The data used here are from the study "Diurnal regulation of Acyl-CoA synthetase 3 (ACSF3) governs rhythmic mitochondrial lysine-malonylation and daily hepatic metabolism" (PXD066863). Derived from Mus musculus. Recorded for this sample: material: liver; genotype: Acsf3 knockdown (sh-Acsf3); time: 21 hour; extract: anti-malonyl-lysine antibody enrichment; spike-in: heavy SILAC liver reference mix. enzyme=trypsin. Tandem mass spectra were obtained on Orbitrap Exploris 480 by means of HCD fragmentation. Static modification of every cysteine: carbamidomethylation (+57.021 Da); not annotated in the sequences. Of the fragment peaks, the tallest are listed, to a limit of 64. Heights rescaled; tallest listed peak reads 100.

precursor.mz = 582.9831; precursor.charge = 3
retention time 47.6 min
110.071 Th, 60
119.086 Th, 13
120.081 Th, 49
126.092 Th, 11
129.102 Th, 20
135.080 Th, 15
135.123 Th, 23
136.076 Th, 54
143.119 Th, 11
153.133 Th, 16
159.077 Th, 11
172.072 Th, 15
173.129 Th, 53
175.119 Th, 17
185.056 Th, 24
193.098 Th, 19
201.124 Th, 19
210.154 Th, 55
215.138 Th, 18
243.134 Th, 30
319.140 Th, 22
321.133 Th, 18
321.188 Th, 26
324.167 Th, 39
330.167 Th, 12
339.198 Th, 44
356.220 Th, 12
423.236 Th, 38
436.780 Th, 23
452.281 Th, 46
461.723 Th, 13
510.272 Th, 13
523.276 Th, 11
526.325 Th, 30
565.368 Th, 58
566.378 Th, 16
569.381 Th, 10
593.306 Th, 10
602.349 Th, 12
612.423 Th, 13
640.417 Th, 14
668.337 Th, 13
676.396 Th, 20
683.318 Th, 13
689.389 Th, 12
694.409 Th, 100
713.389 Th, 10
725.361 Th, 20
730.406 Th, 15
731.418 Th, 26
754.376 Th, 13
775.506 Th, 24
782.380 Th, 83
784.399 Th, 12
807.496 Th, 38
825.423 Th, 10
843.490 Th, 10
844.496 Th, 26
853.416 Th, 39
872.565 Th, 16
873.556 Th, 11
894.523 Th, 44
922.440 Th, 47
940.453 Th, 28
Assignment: VSHVSTGGGASLELLEGK(+6.02)
Estimated probability: 0.99
Competing matches: none
Modified residues: a heavy SILAC label on K18
Formula: C68[13C]6H125N21O27
Calculated monoisotopic mass: 1745.9255 Da
Mass error: +1.1 ppm
Backbone bonds with an ion: 14 of 17
Residues the ladder does not order: V1-H3, T6-G7
Peak identities:
  110.071 imm H
  135.123 y1-H2O
  153.133 y1
  159.077 int TG
  172.072 int GGG
  173.129 int SL-CO
  201.124 int SL
  210.154 y2
  215.138 int LE-CO
  243.134 int LE
  321.188 y3-H2O
  324.167 b3
  330.167 int SLE
  339.198 y3
  356.220 int LEL
  423.236 b4
  452.281 y4
  461.723 b11-H2O^2
  510.272 b5
  565.368 y5
  593.306 b6-H2O
  668.337 b7
  676.396 y6-H2O
  694.409 y6
  725.361 b8
  782.380 b9
  807.496 y7
  825.423 a10
  853.416 b10
  894.523 y8
  922.440 b11-H2O
  940.453 b11